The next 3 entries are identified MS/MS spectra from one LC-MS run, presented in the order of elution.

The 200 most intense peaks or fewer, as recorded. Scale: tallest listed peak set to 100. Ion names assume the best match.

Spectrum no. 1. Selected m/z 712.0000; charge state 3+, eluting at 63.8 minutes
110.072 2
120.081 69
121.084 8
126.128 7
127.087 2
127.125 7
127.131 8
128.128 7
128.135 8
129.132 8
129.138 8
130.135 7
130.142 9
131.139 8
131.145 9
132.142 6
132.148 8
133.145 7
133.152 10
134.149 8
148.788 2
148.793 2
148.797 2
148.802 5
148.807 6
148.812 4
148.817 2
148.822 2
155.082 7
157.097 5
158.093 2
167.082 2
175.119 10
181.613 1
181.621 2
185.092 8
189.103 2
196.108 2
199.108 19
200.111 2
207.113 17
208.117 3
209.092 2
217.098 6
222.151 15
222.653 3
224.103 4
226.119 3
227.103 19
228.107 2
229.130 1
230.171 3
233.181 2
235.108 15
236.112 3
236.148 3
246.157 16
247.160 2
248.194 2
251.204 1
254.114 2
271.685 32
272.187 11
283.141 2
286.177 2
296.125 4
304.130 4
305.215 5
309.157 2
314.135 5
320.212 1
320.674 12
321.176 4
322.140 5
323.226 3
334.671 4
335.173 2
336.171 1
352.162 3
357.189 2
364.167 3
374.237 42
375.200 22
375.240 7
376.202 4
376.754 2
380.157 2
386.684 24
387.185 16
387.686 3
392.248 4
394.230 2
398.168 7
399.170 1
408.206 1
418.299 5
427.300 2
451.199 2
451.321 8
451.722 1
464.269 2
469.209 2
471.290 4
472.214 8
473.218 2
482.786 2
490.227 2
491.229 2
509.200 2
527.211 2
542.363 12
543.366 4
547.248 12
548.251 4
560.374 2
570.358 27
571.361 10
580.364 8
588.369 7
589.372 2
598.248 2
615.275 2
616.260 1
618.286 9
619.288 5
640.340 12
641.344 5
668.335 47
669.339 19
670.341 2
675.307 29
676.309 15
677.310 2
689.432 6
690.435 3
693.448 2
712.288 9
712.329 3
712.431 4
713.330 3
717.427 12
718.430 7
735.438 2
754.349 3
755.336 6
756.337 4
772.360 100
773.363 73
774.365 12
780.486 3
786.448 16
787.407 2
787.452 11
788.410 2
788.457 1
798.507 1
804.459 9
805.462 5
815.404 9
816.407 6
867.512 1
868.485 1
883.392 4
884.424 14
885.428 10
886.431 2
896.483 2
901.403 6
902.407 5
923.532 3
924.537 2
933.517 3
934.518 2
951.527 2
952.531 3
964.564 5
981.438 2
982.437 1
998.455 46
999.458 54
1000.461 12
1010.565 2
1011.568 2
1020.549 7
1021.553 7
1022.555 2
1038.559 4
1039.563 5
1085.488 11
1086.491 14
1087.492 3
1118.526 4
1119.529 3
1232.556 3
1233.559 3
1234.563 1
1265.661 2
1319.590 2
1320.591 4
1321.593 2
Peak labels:
| m/z | ion |
|---|---|
| 120.081 | imm. F |
| 121.084 | imm. F isotope |
| 126.128 | reporter |
| 127.087 | int PG-CO |
| 127.125 | reporter |
| 127.131 | reporter |
| 128.128 | reporter |
| 128.135 | reporter |
| 129.132 | reporter |
| 129.138 | reporter |
| 130.135 | reporter |
| 130.142 | reporter |
| 131.139 | reporter |
| 131.145 | reporter |
| 132.142 | reporter |
| 132.148 | reporter |
| 133.145 | reporter |
| 133.152 | reporter |
| 134.149 | reporter |
| 155.082 | int PG |
| 157.097 | int SP-CO |
| 158.093 | y1-NH3 |
| 167.082 | int SP-H2O |
| 175.119 | y1 |
| 185.092 | int SP |
| 199.108 | int PE-CO |
| 200.111 | int PE-CO isotope |
| 207.113 | int FS-CO |
| 208.117 | int FS-CO isotope |
| 209.092 | int PE-H2O |
| 217.098 | int FS-H2O |
| 226.119 | int PGA |
| 227.103 | int PE |
| 228.107 | int PE isotope |
| 229.130 | y2-NH3 |
| 235.108 | int FS |
| 236.112 | int FS isotope |
| 246.157 | y2 |
| 247.160 | y2 isotope |
| 283.141 | int PGAG |
| 296.125 | int SPE-H2O |
| 304.130 | int SFS-H2O |
| 305.215 | tag ion |
| 314.135 | int SPE |
| 322.140 | int SFS |
| 357.189 | y3-H2O |
| 375.200 | y3 |
| 376.202 | y3 isotope |
| 386.684 | y8++ |
| 387.185 | y8++ isotope |
| 387.686 | y8++ 2nd isotope |
| 398.168 | int PGAGD |
| 399.170 | int PGAGD isotope |
| 469.209 | int FSFS |
| 471.290 | b2-H3PO4 |
| 472.214 | b1 |
| 473.218 | b1 isotope |
| 490.227 | y4 |
| 527.211 | int PGAGDE |
| 547.248 | y5 |
| 548.251 | y5 isotope |
| 570.358 | b3-H3PO4 |
| 571.361 | b3-H3PO4 isotope |
| 618.286 | y6 |
| 619.288 | y6 isotope |
| 640.340 | a3 |
| 641.344 | a3 isotope |
| 668.335 | b3 |
| 669.339 | b3 isotope |
| 670.341 | b3 2nd isotope |
| 675.307 | y7 |
| 676.309 | y7 isotope |
| 677.310 | y7 2nd isotope |
| 717.427 | b4-H3PO4 |
| 718.430 | b4-H3PO4 isotope |
| 754.349 | y8-H2O |
| 755.336 | y8-NH3 |
| 756.337 | y8-NH3 isotope |
| 772.360 | y8 |
| 773.363 | y8 isotope |
| 774.365 | y8 2nd isotope |
| 787.407 | a4 |
| 788.410 | a4 isotope |
| 804.459 | b5-H3PO4 |
| 805.462 | b5-H3PO4 isotope |
| 815.404 | b4 |
| 816.407 | b4 isotope |
| 883.392 | y9-H2O |
| 884.424 | b5-H2O |
| 885.428 | b5-H2O isotope |
| 886.431 | b5-H2O 2nd isotope |
| 901.403 | y9 |
| 902.407 | y9 isotope |
| 951.527 | b6-H3PO4 |
| 981.438 | y10-NH3 |
| 982.437 | y10-NH3 isotope |
| 998.455 | y10 |
| 999.458 | y10 isotope |
| 1000.461 | y10 2nd isotope |
| 1038.559 | b7-H3PO4 |
| 1085.488 | y11 |
| 1086.491 | y11 isotope |
| 1087.492 | y11 2nd isotope |
| 1118.526 | b7-H2O |
| 1119.529 | b7-H2O isotope |
| 1232.556 | y12 |
| 1233.559 | y12 isotope |
| 1234.563 | y12 2nd isotope |
| 1319.590 | y13 |
Top candidate: (+304.21)-S(+79.97)PVFSFSPEPGAGDEAR (prob. 0.99)
Cleavages seen: 15 of 16; Order taken from the database: P2-V3

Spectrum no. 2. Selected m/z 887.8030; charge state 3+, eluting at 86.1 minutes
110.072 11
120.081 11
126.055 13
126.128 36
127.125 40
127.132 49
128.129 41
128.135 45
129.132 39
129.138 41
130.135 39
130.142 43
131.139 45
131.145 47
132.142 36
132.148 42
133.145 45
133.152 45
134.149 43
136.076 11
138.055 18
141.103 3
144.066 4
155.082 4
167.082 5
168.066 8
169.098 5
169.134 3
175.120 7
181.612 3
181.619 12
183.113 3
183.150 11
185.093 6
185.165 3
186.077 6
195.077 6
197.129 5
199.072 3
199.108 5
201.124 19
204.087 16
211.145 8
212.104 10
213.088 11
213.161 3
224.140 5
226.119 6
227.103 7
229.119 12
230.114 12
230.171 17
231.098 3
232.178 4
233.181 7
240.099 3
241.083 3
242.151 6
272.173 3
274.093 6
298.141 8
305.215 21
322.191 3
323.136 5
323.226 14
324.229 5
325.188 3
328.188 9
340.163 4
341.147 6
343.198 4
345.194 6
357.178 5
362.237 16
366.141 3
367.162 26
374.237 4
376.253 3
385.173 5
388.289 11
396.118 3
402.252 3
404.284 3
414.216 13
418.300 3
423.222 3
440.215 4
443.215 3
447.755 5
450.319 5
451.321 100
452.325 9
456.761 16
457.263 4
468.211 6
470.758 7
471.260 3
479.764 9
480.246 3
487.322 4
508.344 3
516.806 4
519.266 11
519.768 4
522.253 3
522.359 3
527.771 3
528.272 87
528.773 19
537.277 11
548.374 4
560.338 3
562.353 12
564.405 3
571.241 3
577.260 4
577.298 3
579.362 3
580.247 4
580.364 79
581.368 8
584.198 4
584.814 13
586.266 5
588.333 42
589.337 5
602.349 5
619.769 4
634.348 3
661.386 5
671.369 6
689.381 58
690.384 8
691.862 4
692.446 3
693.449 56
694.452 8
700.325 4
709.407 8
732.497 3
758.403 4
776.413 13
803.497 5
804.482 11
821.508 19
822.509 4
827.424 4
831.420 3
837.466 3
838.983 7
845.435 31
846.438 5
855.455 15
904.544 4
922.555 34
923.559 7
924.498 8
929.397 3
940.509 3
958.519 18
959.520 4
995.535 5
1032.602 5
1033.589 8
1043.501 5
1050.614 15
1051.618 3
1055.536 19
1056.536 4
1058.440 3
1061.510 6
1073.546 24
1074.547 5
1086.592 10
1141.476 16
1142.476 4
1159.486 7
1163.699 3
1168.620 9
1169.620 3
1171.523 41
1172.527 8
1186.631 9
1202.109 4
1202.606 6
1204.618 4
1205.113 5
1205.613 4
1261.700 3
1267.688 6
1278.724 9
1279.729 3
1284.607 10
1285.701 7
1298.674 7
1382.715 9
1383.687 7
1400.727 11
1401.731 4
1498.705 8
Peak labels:
| m/z | ion |
|---|---|
| 126.128 | reporter |
| 127.125 | reporter |
| 127.132 | reporter |
| 128.129 | reporter |
| 128.135 | reporter |
| 129.132 | reporter |
| 129.138 | reporter |
| 130.135 | reporter |
| 130.142 | reporter |
| 131.139 | reporter |
| 131.145 | reporter |
| 132.142 | reporter |
| 132.148 | reporter |
| 133.145 | reporter |
| 133.152 | reporter |
| 134.149 | reporter |
| 185.165 | int LV-CO |
| 199.108 | int PE-CO |
| 201.124 | int LD-CO |
| 212.104 | int QT-H2O |
| 213.088 | int ET-H2O |
| 213.161 | int LV |
| 227.103 | int PE |
| 229.119 | int LD |
| 230.114 | int QT |
| 231.098 | int ET |
| 242.151 | int IQ |
| 305.215 | tag ion |
| 325.188 | int IQT-H2O |
| 328.188 | int DLV |
| 343.198 | int IQT |
| 357.178 | int DIQ |
| 362.237 | b1 |
| 396.118 | int S(+79.97)LD |
| 402.252 | y4-H2O++ |
| 443.215 | int DLVD |
| 451.321 | y1 |
| 452.325 | y1 isotope |
| 471.260 | int IQTQ |
| 516.806 | y6-H2O++ |
| 560.338 | a3 |
| 562.353 | y2-H2O |
| 580.364 | y2 |
| 581.368 | y2 isotope |
| 588.333 | b3 |
| 589.337 | b3 isotope |
| 661.386 | a4 |
| 671.369 | b4-H2O |
| 689.381 | b4 |
| 690.384 | b4 isotope |
| 693.449 | y3 |
| 694.452 | y3 isotope |
| 758.403 | b5-H2O |
| 776.413 | b5 |
| 803.497 | y4-H2O |
| 804.482 | y4-NH3 |
| 821.508 | y4 |
| 822.509 | y4 isotope |
| 845.435 | b6-H3PO4 |
| 846.438 | b6-H3PO4 isotope |
| 904.544 | y5-H2O |
| 922.555 | y5 |
| 923.559 | y5 isotope |
| 958.519 | b7-H3PO4 |
| 959.520 | b7-H3PO4 isotope |
| 1032.602 | y6-H2O |
| 1033.589 | y6-NH3 |
| 1050.614 | y6 |
| 1051.618 | y6 isotope |
| 1073.546 | b8-H3PO4 |
| 1074.547 | b8-H3PO4 isotope |
| 1163.699 | y7 |
| 1171.523 | b8 |
| 1172.527 | b8 isotope |
| 1186.631 | b9-H3PO4 |
| 1261.700 | y8-NH3 |
| 1278.724 | y8 |
| 1279.729 | y8 isotope |
| 1284.607 | b9 |
| 1285.701 | b10-H3PO4 |
| 1383.687 | b10 |
| 1400.727 | b11-H3PO4 |
| 1401.731 | b11-H3PO4 isotope |
| 1498.705 | b11 |
Top candidate: (+304.21)-GPETSS(+79.97)LDLVDIQTQLEK(+304.21) (prob. 0.98)
Cleavages seen: 14 of 17; Order taken from the database: P2-E3, S6-D8

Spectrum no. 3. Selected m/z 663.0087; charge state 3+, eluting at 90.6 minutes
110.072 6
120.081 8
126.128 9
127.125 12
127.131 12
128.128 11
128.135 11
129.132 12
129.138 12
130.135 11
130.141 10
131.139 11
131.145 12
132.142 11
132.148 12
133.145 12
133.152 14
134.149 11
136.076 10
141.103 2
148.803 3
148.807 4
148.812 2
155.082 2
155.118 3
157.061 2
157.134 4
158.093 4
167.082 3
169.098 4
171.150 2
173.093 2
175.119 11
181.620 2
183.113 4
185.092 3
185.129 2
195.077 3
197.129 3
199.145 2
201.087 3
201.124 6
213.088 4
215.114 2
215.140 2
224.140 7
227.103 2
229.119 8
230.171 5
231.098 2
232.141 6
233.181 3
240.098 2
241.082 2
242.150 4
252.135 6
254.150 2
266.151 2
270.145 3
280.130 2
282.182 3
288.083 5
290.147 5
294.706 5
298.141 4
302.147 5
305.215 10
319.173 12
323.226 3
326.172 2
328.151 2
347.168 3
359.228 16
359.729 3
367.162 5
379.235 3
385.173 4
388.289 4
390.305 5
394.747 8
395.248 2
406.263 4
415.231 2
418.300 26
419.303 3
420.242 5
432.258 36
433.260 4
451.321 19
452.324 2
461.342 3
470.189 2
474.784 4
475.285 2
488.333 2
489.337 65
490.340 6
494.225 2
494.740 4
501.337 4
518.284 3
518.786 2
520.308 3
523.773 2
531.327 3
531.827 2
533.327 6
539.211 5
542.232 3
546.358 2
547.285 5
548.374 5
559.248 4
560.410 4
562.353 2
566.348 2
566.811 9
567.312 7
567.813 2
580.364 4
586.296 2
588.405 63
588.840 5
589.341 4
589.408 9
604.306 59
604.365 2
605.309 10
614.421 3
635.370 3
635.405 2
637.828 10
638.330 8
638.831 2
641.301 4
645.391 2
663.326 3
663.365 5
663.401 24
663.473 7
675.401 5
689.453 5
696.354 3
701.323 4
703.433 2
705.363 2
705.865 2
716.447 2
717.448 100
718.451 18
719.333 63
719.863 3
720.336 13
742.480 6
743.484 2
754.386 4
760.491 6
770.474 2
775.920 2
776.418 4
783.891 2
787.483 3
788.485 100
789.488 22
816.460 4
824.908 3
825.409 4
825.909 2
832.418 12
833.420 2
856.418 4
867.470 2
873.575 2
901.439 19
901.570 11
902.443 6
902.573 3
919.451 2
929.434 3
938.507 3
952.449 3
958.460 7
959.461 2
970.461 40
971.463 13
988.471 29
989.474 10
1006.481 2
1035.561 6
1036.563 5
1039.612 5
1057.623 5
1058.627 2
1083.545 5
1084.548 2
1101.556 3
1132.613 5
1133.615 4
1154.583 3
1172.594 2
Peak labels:
| m/z | ion |
|---|---|
| 126.128 | reporter |
| 127.125 | reporter |
| 127.131 | reporter |
| 128.128 | reporter |
| 128.135 | reporter |
| 129.132 | reporter |
| 129.138 | reporter |
| 130.135 | reporter |
| 130.141 | reporter |
| 131.139 | reporter |
| 131.145 | reporter |
| 132.142 | reporter |
| 132.148 | reporter |
| 133.145 | reporter |
| 133.152 | reporter |
| 134.149 | reporter |
| 157.134 | int AL-CO |
| 158.093 | y1-NH3 |
| 173.093 | int EA-CO |
| 175.119 | y1 |
| 183.113 | int LS-H2O |
| 185.129 | int AL |
| 201.087 | int EA |
| 201.124 | int LS |
| 215.114 | y2-NH3 |
| 229.119 | int VE |
| 232.141 | y2 |
| 288.083 | int DGD |
| 302.147 | y3-NH3 |
| 305.215 | tag ion |
| 319.173 | y3 |
| 390.305 | a1 |
| 415.231 | y4-NH3 |
| 418.300 | b1 |
| 419.303 | b1 isotope |
| 432.258 | y4 |
| 433.260 | y4 isotope |
| 461.342 | a2 |
| 489.337 | b2 |
| 490.340 | b2 isotope |
| 494.740 | y10-H3PO4++ |
| 547.285 | y5 |
| 560.410 | a3 |
| 586.296 | y6-H2O |
| 588.405 | b3 |
| 589.408 | b3 isotope |
| 604.306 | y6 |
| 605.309 | y6 isotope |
| 689.453 | a4 |
| 701.323 | y7-H2O |
| 717.448 | b4 |
| 718.451 | b4 isotope |
| 719.333 | y7 |
| 720.336 | y7 isotope |
| 760.491 | a5 |
| 770.474 | b5-H2O |
| 788.485 | b5 |
| 789.488 | b5 isotope |
| 832.418 | y8 |
| 833.420 | y8 isotope |
| 873.575 | a6 |
| 901.439 | y9-H3PO4 |
| 901.570 | b6 |
| 902.443 | y9-H3PO4 isotope |
| 902.573 | b6 isotope |
| 988.471 | y10-H3PO4 |
| 989.474 | y10-H3PO4 isotope |
| 1057.623 | b8-H3PO4 |
| 1058.627 | b8-H3PO4 isotope |
| 1101.556 | y11-H3PO4 |
| 1172.594 | y12-H3PO4 |
Top candidate: (+304.21)-LAVEALSS(+79.97)LDGDLSGR (prob. 0.95); alternatively (+304.21)-LAVEALS(+79.97)SLDGDLSGR (prob. 0.05)
Localization is not certain.
Cleavages seen: 14 of 15; Order taken from the database: S7-S8

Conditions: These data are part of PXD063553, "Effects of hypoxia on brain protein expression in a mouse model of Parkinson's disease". The material is from Mus musculus. The study tests whether chronic continuous hypoxia (11% oxygen) prevents neurodegeneration in a mouse Parkinson's disease model made by intrastriatal injection of alpha-synuclein preformed fibrils, with alpha-synuclein monomer as the control. Substantia nigra proteomes and phosphoproteomes from four groups (monomer or fibril injection, each under normoxia or hypoxia) were quantified by TMTpro multiplexing. Experimental condition: strain: C57BL/6J; material: substantia nigra; extract: phosphopeptide enrichment (Fe-NTA); method: TMTpro multiplex, Orbitrap LC-MS/MS; mixed conditions: alpha-synuclein monomer or preformed fibril injection, normoxia (21% oxygen) or hypoxia (11% oxygen). Proteins were subjected to digestion with trypsin. Fragment ions were generated by HCD.